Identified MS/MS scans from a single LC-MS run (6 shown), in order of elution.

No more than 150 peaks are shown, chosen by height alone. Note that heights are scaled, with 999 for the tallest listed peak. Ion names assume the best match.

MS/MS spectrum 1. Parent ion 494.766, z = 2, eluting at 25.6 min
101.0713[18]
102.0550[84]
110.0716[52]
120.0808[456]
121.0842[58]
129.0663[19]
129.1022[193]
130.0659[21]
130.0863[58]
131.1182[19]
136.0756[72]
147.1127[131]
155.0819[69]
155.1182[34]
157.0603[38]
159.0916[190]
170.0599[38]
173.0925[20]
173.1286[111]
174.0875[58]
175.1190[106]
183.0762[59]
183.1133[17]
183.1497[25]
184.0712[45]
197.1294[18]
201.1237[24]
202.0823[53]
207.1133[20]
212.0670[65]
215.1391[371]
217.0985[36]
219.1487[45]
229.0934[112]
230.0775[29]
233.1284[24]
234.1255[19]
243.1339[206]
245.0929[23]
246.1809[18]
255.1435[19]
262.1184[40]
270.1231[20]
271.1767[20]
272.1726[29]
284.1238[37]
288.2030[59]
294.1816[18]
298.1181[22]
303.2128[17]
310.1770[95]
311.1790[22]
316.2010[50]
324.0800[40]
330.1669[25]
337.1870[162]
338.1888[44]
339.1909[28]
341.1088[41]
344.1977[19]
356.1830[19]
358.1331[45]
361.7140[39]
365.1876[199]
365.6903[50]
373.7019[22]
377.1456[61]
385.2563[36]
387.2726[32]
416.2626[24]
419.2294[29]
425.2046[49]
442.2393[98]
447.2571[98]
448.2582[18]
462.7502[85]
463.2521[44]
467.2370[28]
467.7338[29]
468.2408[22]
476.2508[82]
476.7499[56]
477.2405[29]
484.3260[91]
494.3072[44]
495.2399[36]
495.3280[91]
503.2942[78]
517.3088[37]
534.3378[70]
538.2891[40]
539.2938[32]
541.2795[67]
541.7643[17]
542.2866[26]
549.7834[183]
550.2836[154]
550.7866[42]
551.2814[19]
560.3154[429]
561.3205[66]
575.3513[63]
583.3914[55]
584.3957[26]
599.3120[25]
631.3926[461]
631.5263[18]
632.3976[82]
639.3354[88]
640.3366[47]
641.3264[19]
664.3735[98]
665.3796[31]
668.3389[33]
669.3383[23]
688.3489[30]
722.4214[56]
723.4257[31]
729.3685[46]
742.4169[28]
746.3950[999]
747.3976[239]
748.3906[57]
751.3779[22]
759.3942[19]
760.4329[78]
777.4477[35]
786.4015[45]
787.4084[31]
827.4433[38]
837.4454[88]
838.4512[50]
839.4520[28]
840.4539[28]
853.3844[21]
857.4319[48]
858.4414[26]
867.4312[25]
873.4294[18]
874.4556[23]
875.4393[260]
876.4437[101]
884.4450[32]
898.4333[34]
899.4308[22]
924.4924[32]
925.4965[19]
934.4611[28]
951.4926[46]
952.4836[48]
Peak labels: 175.1190 (y1 +R); 288.2030 (y2 +I); 416.2626 (y3 +Q); 503.2942 (y4 +S); 560.3154 (y5 +G); 746.3950 (y6 +W); 373.7019 (y6++); 875.4393 (y7 +E); 243.1339 (b2 +IE); 271.1767 (y2-NH3); 729.3685 (y6-NH3); 365.1876 (y6-NH3++); 857.4319 (y7-H2O); 215.1391 (a2); 101.0713 (immonium Q); 102.0550 (immonium E); 159.0916 (immonium W); 365.6903 (y6-NH3++ M+1); 561.3205 (y5 M+1); 747.3976 (y6 M+1); 858.4414 (y7-H2O M+1); 876.4437 (y7 M+1)
Likeliest peptide: IEWGSQIR
Est. probability: 99%
Modifications: none; Share of listed intensity explained: 35%; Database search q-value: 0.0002

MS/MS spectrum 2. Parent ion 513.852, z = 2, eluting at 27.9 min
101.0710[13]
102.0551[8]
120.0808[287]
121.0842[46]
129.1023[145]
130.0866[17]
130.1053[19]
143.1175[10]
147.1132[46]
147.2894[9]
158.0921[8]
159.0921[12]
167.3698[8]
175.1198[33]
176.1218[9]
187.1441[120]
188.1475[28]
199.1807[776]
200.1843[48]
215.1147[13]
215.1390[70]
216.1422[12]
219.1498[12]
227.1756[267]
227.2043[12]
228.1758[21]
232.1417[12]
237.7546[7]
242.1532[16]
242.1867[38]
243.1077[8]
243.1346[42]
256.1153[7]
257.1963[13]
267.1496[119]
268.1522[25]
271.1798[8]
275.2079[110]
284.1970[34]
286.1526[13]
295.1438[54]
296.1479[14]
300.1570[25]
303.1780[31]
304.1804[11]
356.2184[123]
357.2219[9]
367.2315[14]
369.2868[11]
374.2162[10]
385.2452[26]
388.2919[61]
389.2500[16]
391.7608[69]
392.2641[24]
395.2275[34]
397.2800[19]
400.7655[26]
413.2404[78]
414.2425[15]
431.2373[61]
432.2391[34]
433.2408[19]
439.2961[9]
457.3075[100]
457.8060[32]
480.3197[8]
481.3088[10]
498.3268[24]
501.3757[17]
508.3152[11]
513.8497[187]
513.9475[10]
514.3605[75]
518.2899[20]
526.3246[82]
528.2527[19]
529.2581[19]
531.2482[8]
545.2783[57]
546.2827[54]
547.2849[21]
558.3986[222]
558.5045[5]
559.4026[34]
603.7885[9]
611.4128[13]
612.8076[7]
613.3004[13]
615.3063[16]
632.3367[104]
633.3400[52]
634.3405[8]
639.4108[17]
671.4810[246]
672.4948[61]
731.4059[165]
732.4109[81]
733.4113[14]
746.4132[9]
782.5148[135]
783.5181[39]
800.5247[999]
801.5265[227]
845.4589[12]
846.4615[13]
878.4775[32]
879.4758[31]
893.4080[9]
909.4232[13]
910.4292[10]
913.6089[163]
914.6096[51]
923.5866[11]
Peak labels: 147.1132 (y1 +K); 275.2079 (y2 +K); 388.2919 (y3 +I); 501.3757 (y4 +L); 558.3986 (y5 +G); 671.4810 (y6 +L); 800.5247 (y7 +E); 400.7655 (y7++); 913.6089 (y8 +I); 457.3075 (y8++); 227.1756 (b2 +LI); 356.2184 (b3 +E); 526.3246 (b5 +LG); 639.4108 (b6 +L); 129.1023 (y1-H2O); 130.0866 (y1-NH3); 257.1963 (y2-H2O); 782.5148 (y7-H2O); 391.7608 (y7-H2O++); 508.3152 (b5-H2O); 199.1807 (a2); 498.3268 (a5); 611.4128 (a6); 513.8497 (precursor++); 242.1867 (internal-IK); 243.1346 (internal-IE); 284.1970 (internal-LGL); 300.1570 (internal-ELG); 397.2800 (internal-LGLI); 413.2404 (internal-IELG); 102.0551 (immonium E); 130.1053 (y1-H2O M+1); 200.1843 (a2 M+1); 357.2219 (b3 M+1); 392.2641 (y7-H2O++ M+1); 414.2425 (internal-IELG M+1); 457.8060 (y8++ M+1); 559.4026 (y5 M+1); 783.5181 (y7-H2O M+1); 801.5265 (y7 M+1); 914.6096 (y8 M+1)
Likeliest peptide: LIELGLIKK
Est. probability: 99%
Modifications: none; Share of listed intensity explained: 67%; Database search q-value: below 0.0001
Likely interfering peptide: TLVKWDTFNGAAGR [z=3] - 175.1198 (y1); 215.1390 (b2); 232.1417 (y2); 303.1780 (y3); 374.2162 (y4); 431.2373 (y5); 545.2783 (y6)

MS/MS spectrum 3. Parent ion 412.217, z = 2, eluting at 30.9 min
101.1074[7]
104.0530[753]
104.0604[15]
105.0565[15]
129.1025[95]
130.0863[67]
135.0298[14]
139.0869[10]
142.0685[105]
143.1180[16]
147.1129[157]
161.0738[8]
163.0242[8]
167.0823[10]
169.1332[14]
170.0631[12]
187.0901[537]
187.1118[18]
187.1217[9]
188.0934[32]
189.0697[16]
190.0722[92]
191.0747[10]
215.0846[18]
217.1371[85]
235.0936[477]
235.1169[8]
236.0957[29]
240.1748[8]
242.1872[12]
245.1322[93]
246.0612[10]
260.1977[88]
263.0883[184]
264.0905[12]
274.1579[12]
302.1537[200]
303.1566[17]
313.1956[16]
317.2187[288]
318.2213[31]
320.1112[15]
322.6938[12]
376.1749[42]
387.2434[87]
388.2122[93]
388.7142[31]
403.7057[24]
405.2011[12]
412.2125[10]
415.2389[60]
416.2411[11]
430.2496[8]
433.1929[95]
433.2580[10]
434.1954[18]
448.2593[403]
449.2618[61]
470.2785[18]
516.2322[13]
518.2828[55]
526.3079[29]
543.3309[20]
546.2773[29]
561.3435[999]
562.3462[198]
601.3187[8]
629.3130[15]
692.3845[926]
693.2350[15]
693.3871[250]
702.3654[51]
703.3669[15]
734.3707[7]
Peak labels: 147.1129 (y1 +K); 260.1977 (y2 +L); 317.2187 (y3 +G); 448.2593 (y4 +M); 561.3435 (y5 +L); 692.3845 (y6 +M); 263.0883 (b2 +MM); 376.1749 (b3 +L); 129.1025 (y1-H2O); 130.0863 (y1-NH3); 242.1872 (y2-H2O); 430.2496 (y4-H2O); 235.0936 (a2); 403.7057 (precursor-NH3++); 161.0738 (internal-MG-CO); 189.0697 (internal-MG); 217.1371 (internal-ML-CO); 245.1322 (internal-ML); 302.1537 (internal-LMG); 415.2389 (internal-LMGL); 433.1929 (internal-MLMG); 101.1074 (immonium K); 104.0530 (immonium M); 105.0565 (immonium M M+1); 236.0957 (a2 M+1); 264.0905 (b2 M+1); 303.1566 (internal-LMG M+1); 318.2213 (y3 M+1); 416.2411 (internal-LMGL M+1); 434.1954 (internal-MLMG M+1); 449.2618 (y4 M+1); 562.3462 (y5 M+1); 693.3871 (y6 M+1)
Likeliest peptide: MMLMGLK
Est. probability: 99%
Modifications: none; Share of listed intensity explained: 79%; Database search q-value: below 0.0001

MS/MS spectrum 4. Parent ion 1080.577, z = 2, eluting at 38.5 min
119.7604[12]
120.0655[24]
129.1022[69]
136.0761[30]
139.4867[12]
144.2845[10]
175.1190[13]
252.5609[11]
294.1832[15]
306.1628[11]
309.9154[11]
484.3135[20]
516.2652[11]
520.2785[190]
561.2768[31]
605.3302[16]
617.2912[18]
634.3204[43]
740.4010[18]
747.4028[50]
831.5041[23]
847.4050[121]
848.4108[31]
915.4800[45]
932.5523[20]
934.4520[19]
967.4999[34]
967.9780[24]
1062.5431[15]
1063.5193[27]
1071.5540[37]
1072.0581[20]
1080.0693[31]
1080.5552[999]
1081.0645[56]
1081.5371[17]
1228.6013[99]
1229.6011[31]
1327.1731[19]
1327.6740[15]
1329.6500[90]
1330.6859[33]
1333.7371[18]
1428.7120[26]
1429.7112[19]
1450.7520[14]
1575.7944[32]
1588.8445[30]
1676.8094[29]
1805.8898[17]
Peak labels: 915.4800 (y7); 1228.6013 (y10 +PTD); 1329.6500 (y11 +T); 1428.7120 (y12 +V); 1575.7944 (y13 +F); 1676.8094 (y14 +T); 1805.8898 (y15 +E); 967.4999 (y16++ +K); 484.3135 (b4); 831.5041 (b7 +TFV); 932.5523 (b8 +T); 1071.5540 (precursor-H2O++); 136.0761 (immonium Y); 1072.0581 (precursor-H2O++ M+1); 1229.6011 (y10 M+1); 1429.7112 (y12 M+1)
Likeliest peptide: LIKETFVTPTDYRYPFLG
Est. probability: 90%
Modifications: none; Share of listed intensity explained: 22%; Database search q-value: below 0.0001

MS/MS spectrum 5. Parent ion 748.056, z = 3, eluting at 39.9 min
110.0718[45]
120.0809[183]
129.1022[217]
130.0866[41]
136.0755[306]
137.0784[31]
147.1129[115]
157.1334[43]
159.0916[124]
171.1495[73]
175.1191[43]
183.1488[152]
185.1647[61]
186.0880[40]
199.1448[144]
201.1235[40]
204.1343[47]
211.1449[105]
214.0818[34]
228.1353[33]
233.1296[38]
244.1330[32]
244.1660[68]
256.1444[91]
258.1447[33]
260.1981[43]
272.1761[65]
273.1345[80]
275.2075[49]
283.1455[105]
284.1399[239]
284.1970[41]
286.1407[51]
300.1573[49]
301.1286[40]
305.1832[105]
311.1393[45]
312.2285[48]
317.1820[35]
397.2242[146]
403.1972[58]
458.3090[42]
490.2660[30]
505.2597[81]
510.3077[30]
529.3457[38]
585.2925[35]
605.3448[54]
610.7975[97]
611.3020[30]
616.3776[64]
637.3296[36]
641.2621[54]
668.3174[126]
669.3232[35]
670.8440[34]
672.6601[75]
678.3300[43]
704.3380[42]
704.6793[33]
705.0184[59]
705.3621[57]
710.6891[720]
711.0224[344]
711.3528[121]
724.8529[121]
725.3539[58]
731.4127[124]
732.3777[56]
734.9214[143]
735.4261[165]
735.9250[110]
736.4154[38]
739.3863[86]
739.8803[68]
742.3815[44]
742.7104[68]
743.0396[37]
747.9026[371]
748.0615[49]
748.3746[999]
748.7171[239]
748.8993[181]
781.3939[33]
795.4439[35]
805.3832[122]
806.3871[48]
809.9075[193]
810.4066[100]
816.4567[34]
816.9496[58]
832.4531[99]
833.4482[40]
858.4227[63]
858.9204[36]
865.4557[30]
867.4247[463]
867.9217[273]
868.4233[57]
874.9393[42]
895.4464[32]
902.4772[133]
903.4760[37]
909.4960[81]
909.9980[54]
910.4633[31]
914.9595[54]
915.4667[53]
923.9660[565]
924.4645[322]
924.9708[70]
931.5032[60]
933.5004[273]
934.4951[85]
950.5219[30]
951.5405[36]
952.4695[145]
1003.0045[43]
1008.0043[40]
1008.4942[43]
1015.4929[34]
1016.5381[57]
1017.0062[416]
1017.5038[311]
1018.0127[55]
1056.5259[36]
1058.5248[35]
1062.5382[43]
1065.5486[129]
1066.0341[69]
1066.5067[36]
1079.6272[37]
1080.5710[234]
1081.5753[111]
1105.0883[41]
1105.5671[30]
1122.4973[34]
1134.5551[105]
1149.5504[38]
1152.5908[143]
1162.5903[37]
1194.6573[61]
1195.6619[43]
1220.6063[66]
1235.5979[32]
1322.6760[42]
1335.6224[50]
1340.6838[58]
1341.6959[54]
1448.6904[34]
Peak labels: 175.1191 (y1 +R); 458.3090 (y4 +AVL); 529.3457 (y5 +A); 616.3776 (y6 +S); 832.4531 (y8 +TD); 933.5004 (y9 +T); 1080.5710 (y10 +F); 1340.6838 (y12 +PY); 670.8440 (y12++); 199.1448 (b2 +VV); 312.2285 (b3 +I); 731.4127 (b8); 902.4772 (b10 +GN); 1162.5903 (b12 +PY); 1322.6760 (y12-H2O); 171.1495 (a2); 742.3815 (precursor-NH3+++); 284.1970 (internal-AVL); 120.0809 (immonium F); 136.0755 (immonium Y); 137.0784 (immonium Y M+1); 742.7104 (precursor-NH3+++ M+1); 743.0396 (precursor-NH3+++ M+2); 903.4760 (b10 M+1); 1081.5753 (y10 M+1); 1341.6959 (y12 M+1)
Likeliest peptide: VVIFGGGTGNPYFTTDSAAVLR
Est. probability: 99%
Modifications: none; Share of listed intensity explained: 16%; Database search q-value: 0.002

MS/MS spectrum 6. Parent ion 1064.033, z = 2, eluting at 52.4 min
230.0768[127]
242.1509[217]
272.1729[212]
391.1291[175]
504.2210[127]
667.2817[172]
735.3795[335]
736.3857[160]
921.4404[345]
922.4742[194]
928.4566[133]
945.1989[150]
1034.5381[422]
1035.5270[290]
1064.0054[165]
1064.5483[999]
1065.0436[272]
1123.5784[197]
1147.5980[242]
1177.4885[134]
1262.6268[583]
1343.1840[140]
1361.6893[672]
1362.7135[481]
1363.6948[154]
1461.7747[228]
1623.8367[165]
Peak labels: 272.1729 (y2 +PR); 735.3795 (y7); 921.4404 (y9 +AD); 1034.5381 (y10 +I); 1147.5980 (y11 +I); 1262.6268 (y12 +D); 1361.6893 (y13 +V); 1035.5270 (y19++); 667.2817 (b6); 736.3857 (y7 M+1)
Likeliest peptide: GM(ox)SDLFVVDIIADGTFSAPR
Est. probability: 90%
Modifications: oxidation on M2; Share of listed intensity explained: 46%; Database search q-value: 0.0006

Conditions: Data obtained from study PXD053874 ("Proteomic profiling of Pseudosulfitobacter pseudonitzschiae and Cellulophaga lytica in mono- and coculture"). Species in the dataset: Cellulophaga lytica and Pseudosulfitobacter pseudonitzschiae. Recorded for this sample: material: cells from agar colonies; medium: RMAR agar (1.2% agar). Proteolytic enzyme: trypsin. Peptides were fragmented with HCD and the spectra were recorded on Orbitrap Exploris 480.